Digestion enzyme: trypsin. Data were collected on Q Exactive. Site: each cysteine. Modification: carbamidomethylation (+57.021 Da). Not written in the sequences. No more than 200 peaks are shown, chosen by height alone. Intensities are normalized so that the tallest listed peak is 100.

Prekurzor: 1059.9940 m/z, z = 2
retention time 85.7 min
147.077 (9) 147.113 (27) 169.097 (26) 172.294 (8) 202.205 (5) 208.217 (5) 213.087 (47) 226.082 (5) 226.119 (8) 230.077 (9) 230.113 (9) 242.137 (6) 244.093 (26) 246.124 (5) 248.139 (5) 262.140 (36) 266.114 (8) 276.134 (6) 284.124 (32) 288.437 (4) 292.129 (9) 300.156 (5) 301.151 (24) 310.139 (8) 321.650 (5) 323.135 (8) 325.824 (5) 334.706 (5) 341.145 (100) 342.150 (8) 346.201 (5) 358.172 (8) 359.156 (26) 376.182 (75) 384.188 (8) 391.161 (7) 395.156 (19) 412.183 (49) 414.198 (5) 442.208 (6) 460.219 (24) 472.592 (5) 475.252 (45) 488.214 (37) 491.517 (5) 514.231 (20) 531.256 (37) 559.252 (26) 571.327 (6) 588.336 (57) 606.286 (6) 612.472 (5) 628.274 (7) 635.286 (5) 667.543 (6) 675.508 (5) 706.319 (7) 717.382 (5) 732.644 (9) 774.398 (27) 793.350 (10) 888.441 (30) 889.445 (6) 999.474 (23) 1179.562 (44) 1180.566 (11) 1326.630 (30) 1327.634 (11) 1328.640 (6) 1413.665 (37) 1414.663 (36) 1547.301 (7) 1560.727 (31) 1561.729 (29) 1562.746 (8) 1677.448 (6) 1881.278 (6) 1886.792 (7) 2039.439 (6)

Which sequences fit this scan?
APDQFFSFYQNGELVNDK (very high)

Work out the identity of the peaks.
147.113 = y1 | 169.097 = b2 | 213.087 = internal PD | 230.077 = internal ND | 244.093 = internal DQ | 248.139 = internal QF-CO | 262.140 = y2 | 266.114 = b3-H2O | 276.134 = internal QF | 284.124 = b3 | 292.129 = internal YQ | 300.156 = internal GEL | 341.145 = internal PDQ | 342.150 = internal PDQ isotope | 358.172 = y3-H2O | 359.156 = y3-NH3 | 376.182 = y3 | 384.188 = a4 | 391.161 = internal DQF | 395.156 = b4-NH3 | 412.183 = b4 | 414.198 = internal NGEL | 475.252 = y4 | 488.214 = internal PDQF | 531.256 = a5 | 559.252 = b5 | 588.336 = y5 | 635.286 = internal PDQFF | 706.319 = b6 | 717.382 = y6 | 774.398 = y7 | 793.350 = b7 | 888.441 = y8 | 889.445 = y8 isotope | 999.474 = y9-NH3 | 1179.562 = y10 | 1180.566 = y10 isotope | 1326.630 = y11 | 1327.634 = y11 isotope | 1328.640 = y11 2nd isotope | 1413.665 = y12 | 1414.663 = y12 isotope | 1560.727 = y13 | 1561.729 = y13 isotope | 1562.746 = y13 2nd isotope

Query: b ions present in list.
b2, b3, b4, b5, b6 and b7.

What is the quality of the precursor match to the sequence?
Against the calculated m/z of 1059.9920, the error is +1.9 ppm.

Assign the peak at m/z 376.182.
You are looking at y3 at m/z 376.182, which corresponds to the last 3 residues (NDK), charge 1+.